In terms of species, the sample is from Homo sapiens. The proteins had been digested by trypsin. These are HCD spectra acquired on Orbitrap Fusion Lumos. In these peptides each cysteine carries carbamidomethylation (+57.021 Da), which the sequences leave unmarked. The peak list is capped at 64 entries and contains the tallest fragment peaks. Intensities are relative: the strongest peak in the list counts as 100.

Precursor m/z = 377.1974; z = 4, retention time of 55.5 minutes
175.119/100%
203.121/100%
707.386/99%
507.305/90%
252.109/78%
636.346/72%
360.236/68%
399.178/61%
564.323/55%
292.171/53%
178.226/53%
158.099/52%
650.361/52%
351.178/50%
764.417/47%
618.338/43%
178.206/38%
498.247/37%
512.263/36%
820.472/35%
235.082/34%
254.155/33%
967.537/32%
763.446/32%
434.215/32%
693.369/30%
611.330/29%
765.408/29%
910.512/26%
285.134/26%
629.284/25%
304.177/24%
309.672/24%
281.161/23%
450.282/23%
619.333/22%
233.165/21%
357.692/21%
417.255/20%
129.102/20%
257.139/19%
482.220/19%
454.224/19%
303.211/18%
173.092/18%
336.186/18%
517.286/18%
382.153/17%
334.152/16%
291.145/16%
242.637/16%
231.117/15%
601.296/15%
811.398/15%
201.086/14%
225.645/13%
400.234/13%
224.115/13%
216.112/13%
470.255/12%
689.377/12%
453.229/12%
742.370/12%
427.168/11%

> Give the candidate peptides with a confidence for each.
MVNHFIAEFK[+114.0429]R
Certainty: firm

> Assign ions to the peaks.
y1 = 175.119 | a2 = 203.121 | int NHF = 399.178 | y3 = 564.323 | int VNH = 351.178 | y5 = 764.417 | int VNHF = 498.247 | int NHFI = 512.263 | y4 = 693.369 | b5 = 629.284 | y2 = 417.255 | b4 = 482.220 | a4 = 454.224 | b2 = 231.117 | y2-NH3 = 400.234 | b6 = 742.370

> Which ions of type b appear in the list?
b2, b4, b5 and b6.